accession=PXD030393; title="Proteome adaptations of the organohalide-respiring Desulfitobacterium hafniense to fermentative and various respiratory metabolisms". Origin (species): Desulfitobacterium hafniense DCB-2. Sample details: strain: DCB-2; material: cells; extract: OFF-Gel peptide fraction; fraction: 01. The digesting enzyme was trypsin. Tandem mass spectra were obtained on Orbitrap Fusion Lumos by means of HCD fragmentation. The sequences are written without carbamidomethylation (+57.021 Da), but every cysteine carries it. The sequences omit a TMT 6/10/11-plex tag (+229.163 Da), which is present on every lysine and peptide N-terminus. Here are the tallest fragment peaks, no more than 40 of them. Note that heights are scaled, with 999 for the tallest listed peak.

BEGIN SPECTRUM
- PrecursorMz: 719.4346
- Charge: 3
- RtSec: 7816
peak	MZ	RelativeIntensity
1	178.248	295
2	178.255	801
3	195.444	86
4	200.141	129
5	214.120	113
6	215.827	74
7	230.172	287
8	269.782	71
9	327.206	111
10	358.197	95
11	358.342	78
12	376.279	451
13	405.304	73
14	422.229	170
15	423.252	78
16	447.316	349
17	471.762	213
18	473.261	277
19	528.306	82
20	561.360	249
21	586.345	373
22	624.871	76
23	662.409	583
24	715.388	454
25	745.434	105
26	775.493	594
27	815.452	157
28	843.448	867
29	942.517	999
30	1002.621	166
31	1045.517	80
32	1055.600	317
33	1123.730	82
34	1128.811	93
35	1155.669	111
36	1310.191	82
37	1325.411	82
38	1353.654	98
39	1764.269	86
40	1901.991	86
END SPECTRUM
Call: DQLEQVLVNILTNAK
Estimated probability: 0.99
Molecular formula: C90[13C]8H168N22[15N]2O29
Calculated monoisotopic mass: 2155.2618 Da
Mass error: +9.3 ppm
Taxon: Desulfitobacterium hafniense
Fragment assignments:
214.120 → int. VN
230.172 → whole tag
327.206 → int. LVN
376.279 → y1
447.316 → y2
473.261 → b2
561.360 → y3
586.345 → b3
662.409 → y4
715.388 → b4
775.493 → y5
815.452 → a5
843.448 → b5
942.517 → b6
1002.621 → y7
1055.600 → b7